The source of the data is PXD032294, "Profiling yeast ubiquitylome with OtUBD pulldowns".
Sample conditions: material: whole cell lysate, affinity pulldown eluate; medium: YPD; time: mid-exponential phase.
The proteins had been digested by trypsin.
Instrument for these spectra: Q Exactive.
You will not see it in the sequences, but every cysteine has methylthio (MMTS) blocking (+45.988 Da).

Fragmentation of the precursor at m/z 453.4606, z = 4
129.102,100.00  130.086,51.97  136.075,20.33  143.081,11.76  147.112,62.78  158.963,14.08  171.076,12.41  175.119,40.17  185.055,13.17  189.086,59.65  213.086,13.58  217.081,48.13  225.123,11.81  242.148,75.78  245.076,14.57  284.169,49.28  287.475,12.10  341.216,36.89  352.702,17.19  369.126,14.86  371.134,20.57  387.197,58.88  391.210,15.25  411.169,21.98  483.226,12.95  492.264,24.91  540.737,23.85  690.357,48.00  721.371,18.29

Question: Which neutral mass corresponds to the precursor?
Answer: Take the m/z, subtract 1.00728, multiply what remains by 4, and you get 1809.813 Da.

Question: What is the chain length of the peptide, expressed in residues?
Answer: Number of residues: 16.

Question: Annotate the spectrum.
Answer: {"129.102": "y1-H2O", "130.086": "y1-NH3", "147.112": "y1", "225.123": "b2-NH3", "242.148": "b2", "284.169": "y2", "341.216": "b3", "483.226": "y8^2", "492.264": "y4", "540.737": "y9^2", "721.371": "y6"}

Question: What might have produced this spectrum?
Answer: IQVSDTSDDETQAHHK (confidence 0.99)

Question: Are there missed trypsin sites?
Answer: No.

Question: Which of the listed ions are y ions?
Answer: y1, y2, y4, y6, y8 and y9.

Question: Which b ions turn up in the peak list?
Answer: b2 and b3.